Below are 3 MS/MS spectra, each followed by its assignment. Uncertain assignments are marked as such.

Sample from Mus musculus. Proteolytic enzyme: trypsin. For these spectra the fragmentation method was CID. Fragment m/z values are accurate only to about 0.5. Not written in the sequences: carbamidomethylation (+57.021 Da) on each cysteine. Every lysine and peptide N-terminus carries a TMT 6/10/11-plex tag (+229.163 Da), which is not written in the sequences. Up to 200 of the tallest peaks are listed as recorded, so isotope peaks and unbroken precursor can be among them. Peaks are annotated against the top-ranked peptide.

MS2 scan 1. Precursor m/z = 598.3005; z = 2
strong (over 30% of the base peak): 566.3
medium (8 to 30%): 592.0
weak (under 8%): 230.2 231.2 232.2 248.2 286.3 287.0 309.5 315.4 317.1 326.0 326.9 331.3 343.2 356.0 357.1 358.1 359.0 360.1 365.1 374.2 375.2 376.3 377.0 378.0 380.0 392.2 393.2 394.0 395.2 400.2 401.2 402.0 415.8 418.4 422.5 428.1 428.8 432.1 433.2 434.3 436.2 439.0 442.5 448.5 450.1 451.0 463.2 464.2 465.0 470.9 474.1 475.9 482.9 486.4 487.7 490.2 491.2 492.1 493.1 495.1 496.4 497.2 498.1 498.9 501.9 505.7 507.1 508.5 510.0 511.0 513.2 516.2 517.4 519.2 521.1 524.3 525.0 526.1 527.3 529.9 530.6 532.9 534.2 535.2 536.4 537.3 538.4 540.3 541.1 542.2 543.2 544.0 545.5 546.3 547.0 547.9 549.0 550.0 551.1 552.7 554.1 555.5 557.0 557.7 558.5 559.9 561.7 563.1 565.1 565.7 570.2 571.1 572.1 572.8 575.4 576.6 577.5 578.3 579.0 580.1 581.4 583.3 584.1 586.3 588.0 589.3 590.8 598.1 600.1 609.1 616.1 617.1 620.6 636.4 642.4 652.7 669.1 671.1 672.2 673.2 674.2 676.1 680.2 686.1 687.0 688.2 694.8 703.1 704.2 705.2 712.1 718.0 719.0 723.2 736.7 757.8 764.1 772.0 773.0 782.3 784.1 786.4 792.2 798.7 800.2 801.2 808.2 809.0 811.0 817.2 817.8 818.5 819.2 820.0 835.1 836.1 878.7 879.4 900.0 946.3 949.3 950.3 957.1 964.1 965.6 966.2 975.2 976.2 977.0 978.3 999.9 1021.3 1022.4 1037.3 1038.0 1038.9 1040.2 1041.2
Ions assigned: 464.2 = a_2+ | 492.1 = b_2+ | 493.1 = b_2+ isotope | 589.3 = precursor-H2O++ | 704.2 = y_7+ | 705.2 = y_7+ isotope
Leading candidate: M[+15.9949]DSTGVQGR
Match probability: 0.60
Could also be: none found
Precursor neutral mass: 1194.586 Da

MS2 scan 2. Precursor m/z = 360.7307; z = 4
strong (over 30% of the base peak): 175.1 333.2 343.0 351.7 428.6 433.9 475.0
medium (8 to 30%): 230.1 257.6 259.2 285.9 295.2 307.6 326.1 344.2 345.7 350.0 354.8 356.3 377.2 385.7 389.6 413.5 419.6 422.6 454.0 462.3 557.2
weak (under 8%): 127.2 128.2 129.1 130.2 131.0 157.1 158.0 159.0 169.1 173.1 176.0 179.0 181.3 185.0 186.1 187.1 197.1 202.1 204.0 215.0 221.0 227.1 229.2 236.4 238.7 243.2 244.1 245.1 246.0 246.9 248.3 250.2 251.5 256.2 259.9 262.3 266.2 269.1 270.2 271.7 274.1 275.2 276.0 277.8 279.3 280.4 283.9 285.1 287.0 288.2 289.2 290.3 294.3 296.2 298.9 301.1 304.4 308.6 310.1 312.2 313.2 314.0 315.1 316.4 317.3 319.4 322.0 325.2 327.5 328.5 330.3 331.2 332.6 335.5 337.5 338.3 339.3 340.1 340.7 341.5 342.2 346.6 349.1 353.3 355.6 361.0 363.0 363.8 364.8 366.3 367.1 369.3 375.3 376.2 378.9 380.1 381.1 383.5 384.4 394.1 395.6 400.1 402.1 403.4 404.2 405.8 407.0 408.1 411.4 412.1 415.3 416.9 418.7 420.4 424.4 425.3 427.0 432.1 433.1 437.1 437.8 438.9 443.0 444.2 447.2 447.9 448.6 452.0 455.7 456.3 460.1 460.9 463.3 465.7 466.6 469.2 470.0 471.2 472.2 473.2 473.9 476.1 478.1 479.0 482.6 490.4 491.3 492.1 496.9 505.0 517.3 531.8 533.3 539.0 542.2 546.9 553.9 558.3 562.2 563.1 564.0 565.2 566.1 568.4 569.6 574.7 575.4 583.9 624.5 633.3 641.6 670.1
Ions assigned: 175.1 = y_1+ | 274.1 = y_2+ | 307.6 = b_3++ | 343.0 = b_1+ | 356.3 = precursor-H2O++++ | 385.7 = b_4++ | 389.6 = b_8+++ | 413.5 = y_7++ | 460.1 = y_4+ | 462.3 = y_8-H2O++ | 557.2 = y_5+ | 558.3 = y_5+ isotope
Leading candidate: IRDRLPVSVR
Match probability: 0.95
Could also be: none found
Precursor neutral mass: 1438.894 Da

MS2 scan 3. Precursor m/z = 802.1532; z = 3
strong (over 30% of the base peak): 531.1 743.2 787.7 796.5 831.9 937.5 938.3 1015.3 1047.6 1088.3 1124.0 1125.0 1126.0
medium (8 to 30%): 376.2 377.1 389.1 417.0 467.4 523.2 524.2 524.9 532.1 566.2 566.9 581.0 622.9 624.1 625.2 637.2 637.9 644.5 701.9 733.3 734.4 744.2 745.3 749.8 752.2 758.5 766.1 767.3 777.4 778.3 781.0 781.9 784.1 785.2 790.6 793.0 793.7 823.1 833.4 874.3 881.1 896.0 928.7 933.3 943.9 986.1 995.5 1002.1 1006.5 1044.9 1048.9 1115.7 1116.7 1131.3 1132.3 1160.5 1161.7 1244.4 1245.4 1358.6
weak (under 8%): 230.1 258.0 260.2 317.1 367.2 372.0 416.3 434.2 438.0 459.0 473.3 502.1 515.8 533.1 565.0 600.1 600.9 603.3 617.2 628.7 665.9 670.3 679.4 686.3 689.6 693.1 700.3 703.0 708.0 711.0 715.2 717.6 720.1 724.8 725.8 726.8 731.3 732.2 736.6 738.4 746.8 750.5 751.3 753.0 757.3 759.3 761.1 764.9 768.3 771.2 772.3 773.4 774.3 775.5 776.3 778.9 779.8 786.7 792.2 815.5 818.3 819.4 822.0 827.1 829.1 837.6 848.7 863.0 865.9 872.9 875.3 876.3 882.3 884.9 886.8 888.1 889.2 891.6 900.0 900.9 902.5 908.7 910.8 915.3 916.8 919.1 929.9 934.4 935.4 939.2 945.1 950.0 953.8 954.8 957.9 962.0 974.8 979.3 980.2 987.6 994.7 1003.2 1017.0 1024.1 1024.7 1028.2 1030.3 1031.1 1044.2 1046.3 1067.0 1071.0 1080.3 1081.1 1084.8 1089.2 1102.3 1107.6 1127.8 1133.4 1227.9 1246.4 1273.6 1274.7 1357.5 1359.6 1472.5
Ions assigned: 317.1 = b_1+ | 376.2 = y_1+ | 377.1 = y_1+ isotope | 467.4 = y_4++ | 524.2 = y_5++ | 531.1 = b_3+ | 532.1 = b_3+ isotope | 566.2 = b_8++ | 581.0 = y_6++ | 622.9 = b_9++ | 637.2 = y_7++ | 701.9 = y_8++ | 733.3 = y_2+ | 734.4 = y_2+ isotope | 743.2 = b_5+ | 744.2 = b_5+ isotope | 766.1 = y_9++ | 831.9 = y_10++ | 874.3 = b_6+ | 875.3 = b_6+ isotope | 881.1 = y_11++ | 933.3 = y_4+ | 934.4 = y_4+ isotope | 937.5 = y_12++ | 995.5 = y_13++ | 1015.3 = b_14++ | 1044.9 = y_14++ | 1047.6 = y_5+ | 1131.3 = b_8+ | 1132.3 = b_8+ isotope | 1160.5 = y_6+ | 1244.4 = b_9+ | 1245.4 = b_9+ isotope | 1273.6 = y_7+
Leading candidate: SVDLVMQELINTVKK
Match probability: 0.99
Could also be: none found
Precursor neutral mass: 2403.438 Da